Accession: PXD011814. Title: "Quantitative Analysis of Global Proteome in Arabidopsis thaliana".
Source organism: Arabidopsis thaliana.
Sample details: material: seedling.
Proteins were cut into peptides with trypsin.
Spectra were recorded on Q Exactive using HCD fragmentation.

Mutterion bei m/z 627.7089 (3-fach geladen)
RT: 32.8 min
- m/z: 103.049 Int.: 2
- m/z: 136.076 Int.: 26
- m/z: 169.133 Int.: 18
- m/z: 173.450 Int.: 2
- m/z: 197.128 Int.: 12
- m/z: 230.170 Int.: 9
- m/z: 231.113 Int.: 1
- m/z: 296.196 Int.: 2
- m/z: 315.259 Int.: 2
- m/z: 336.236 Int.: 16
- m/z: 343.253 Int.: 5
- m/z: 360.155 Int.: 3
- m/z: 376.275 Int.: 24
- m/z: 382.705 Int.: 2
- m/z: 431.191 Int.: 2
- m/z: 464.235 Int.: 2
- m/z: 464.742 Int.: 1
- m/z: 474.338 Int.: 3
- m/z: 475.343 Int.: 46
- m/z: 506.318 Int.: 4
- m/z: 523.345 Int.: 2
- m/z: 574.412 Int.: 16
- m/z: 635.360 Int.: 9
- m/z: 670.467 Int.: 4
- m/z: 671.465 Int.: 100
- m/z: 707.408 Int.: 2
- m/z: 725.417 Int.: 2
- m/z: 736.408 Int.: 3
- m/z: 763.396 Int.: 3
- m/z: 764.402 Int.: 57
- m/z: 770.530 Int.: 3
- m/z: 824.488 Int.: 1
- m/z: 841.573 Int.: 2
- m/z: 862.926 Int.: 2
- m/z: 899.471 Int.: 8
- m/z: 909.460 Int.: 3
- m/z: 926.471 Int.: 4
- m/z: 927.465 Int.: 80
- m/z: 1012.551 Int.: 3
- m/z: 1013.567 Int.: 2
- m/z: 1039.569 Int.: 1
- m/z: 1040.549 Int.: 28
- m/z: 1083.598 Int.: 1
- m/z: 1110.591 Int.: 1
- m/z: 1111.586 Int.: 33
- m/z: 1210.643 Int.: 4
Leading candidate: (tmt)-IYEEYLAVPVVK(tmt) (confident, 99%)
Calculated monoisotopic mass: 1880.1065 Da; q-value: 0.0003; Neutral mass: 1880.105 Da; Residues whose order the peaks leave open: none
Fragment assignments: y1 376.275 | y2 475.343 | y3 574.412 | y4 671.465 | y4++ 336.236 | y5 770.530 | y6 841.573 | b1 343.253 | b2 506.318 | b3 635.360 | b4 764.402 | b5 927.465 | b6 1040.549 | b7 1111.586 | b5-H2O 909.460 | a1 315.259 | a4 736.408 | a5 899.471 | a6 1012.551 | a7 1083.598 | VP-CO internal 169.133 | VP internal 197.128 | VPV internal 296.196 | Imm-Y 136.076 | whole tag 230.170